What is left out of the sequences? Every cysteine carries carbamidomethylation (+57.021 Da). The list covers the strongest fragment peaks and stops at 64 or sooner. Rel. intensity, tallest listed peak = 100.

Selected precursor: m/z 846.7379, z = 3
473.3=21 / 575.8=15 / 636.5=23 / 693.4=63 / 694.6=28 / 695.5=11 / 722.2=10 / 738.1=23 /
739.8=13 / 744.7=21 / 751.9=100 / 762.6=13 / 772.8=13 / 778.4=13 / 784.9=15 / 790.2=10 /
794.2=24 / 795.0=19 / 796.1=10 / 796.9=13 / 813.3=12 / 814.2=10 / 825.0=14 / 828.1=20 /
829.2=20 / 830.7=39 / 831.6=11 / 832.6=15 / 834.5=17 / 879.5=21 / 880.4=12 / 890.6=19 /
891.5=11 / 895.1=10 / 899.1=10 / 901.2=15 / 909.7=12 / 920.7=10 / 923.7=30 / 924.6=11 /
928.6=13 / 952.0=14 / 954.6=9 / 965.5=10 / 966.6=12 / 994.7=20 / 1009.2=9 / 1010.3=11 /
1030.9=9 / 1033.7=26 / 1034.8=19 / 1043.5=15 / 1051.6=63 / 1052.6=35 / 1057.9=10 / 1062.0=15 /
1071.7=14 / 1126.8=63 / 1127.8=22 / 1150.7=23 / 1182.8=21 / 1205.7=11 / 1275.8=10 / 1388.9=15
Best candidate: YSDILNKYDYIVGDWGYGQLR - almost certain
Elemental formula: C118H168N28O35 | Error: -12.1 ppm | Explained intensity: 39% | Cleavages seen: 11 of 20 | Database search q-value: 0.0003 | Species: Bacillus subtilis | Observed mass: 2537.192 Da | Order not shown by the fragments: Y1-I4, L5-K7, Y8-I11, Q19-L20
Peak assignments:
  473.3 y4
  575.8 y10^2
  636.5 y5
  693.4 y6
  744.7 b12^2
  830.7 b14^2
  834.5 b7
  879.5 y7
  880.4 y7 iso1
  923.7 b15^2
  952.0 b16^2
  994.7 y8
  1030.9 y17^2
  1033.7 b17^2
  1051.6 y9
  1052.6 y9 iso1
  1062.0 b18^2
  1150.7 y10
  1182.8 b20^2

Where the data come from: The sample was sourced from Bacillus subtilis subsp. subtilis str. 168. The sample: strain: 168 trp+; material: cells (intracellular proteins); extract: Arg-C digest; method: LTQ Orbitrap Elite, CID. Fragmentation was carried out by CID. Fragment tolerance: 0.5 m/z.